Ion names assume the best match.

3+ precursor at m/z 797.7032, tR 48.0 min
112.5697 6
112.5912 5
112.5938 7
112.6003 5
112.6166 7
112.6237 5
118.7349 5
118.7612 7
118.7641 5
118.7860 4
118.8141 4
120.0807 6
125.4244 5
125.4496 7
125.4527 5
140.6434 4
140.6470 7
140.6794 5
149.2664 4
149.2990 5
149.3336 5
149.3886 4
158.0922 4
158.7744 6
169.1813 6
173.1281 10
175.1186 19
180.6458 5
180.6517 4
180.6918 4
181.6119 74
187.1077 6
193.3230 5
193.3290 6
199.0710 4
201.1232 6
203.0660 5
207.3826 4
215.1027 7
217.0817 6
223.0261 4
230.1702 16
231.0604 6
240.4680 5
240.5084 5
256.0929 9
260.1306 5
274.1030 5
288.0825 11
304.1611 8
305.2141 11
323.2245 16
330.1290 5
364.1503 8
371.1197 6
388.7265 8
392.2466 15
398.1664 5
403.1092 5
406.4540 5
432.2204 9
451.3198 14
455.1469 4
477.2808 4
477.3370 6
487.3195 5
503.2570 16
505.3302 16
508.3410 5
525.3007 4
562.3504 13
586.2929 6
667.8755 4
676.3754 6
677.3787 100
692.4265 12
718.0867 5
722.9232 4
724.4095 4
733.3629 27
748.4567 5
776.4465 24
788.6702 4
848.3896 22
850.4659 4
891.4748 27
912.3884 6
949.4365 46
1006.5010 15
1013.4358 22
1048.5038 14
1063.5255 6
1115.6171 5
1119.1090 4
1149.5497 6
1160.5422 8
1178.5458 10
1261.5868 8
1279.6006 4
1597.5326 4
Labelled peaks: 175.1186 y1 +R; 304.1611 y2 +E; 432.2204 y3 +Q; 503.2570 y4 +A; 912.3884 y7 +DFM(+15.99); 1013.4358 y8 +T; 392.2466 b1 +(+304.21)-S; 505.3302 b2 +L; 562.3504 b3 +G; 677.3787 b4 +D; 776.4465 b5 +V; 891.4748 b6 +D; 1006.5010 b7 +D; 1063.5255 b8 +G; 1178.5458 b9 +D; 1279.6006 b10 +T; 158.0922 y1-NH3; 586.2929 y5-CH4SO; 733.3629 y6-CH4SO; 848.3896 y7-CH4SO; 949.4365 y8-CH4SO; 1048.5038 y9-CH4SO; 1149.5497 y10-CH4SO; 487.3195 b2-H2O; 1160.5422 b9-H2O; 1261.5868 b10-H2O; 477.3370 a2; 748.4567 a5; 256.0929 int GDT-H2O; 274.1030 int GDT; 288.0825 int DDG; 330.1290 int DVD; 364.1503 int TDF; 403.1092 int DDGD; 120.0807 Imm-F; 305.2141 whole tag
Rank 1: (+304.21)-SLGDVDDGDTVTDFM(+15.99)AQER
Match probability: 99%
Other possibilities: none found
Molecular formula: C92[13C]7H156N24[15N]2O40S
Theoretical neutral mass: 2390.0868 Da
Explained intensity: 54%
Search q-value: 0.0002
Organism: Homo sapiens
Precursor neutral mass: 2390.088 Da
Residues the ladder does not order: D13-M15

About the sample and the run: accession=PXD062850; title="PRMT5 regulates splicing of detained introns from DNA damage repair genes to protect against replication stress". Origin (species): Homo sapiens. Experimental condition: material: Merkel cell carcinoma cells. Digested with trypsin. Spectra from Orbitrap Eclipse, fragmentation method HCD.